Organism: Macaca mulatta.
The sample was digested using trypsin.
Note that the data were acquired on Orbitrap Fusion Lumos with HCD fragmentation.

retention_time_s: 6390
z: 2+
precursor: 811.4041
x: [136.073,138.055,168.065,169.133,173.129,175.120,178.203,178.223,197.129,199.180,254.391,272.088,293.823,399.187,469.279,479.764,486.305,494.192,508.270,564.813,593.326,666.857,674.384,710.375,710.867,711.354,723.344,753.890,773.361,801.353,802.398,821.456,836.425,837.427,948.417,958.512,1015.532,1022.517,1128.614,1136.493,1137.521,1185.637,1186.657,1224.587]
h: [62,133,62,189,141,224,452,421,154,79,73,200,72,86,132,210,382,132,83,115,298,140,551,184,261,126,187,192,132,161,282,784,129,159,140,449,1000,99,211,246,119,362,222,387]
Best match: DSSFGLGHFSTPLTR 99%
Modifications: none
Precursor error: +2.5 ppm
Share of listed intensity explained: 65%
Observed mass: 1620.794 Da
Cleavage: one end was not made by the enzyme
Residues whose order the peaks leave open: S10-T11, P12-T14
Ion assignments:
* 1015.532 = y9
* 821.456 = y7
* 674.384 = y6
* 958.512 = y8
* 486.305 = y4
* 1185.637 = y11
* 593.326 = y11^2
* 802.398 = p-18^2
* 1136.493 = b11
* 175.120 = y1
* 1128.614 = y10
* 479.764 = y8^2
* 272.088 = b3-18
* 753.890 = y14^2
* 710.375 = y13^2
* 801.353 = b8
* 666.857 = y12^2
* 948.417 = b9
* 494.192 = b5
* 469.279 = y4-17
* 773.361 = a8
* 564.813 = y10^2
* 508.270 = y9^2